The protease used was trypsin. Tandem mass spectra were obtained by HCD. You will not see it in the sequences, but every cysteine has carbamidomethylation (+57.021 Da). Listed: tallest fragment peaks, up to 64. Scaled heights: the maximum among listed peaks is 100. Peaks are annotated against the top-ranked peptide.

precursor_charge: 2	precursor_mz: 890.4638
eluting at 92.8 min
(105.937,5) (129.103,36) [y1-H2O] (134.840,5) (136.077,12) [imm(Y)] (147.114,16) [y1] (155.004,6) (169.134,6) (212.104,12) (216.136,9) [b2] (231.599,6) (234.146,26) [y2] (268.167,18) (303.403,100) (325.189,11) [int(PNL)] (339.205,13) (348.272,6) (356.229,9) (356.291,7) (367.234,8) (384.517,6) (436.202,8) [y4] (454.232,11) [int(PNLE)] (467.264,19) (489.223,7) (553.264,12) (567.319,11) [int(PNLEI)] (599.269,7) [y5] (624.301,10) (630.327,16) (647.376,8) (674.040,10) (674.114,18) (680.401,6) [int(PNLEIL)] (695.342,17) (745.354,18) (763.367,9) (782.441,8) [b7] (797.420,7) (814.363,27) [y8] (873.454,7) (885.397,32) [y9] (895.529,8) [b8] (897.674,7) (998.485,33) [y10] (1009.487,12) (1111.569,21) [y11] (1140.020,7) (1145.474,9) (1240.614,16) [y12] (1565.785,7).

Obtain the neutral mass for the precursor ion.
Subtract 1.00728 from the m/z and multiply the result by 2: 1778.913 Da.

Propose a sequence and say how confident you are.
KSPNLEILAGGTYSDSK - 99%

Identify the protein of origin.
Multifunctional fusion protein (P5CDh1, Q8T3P0), residues 419 to 435.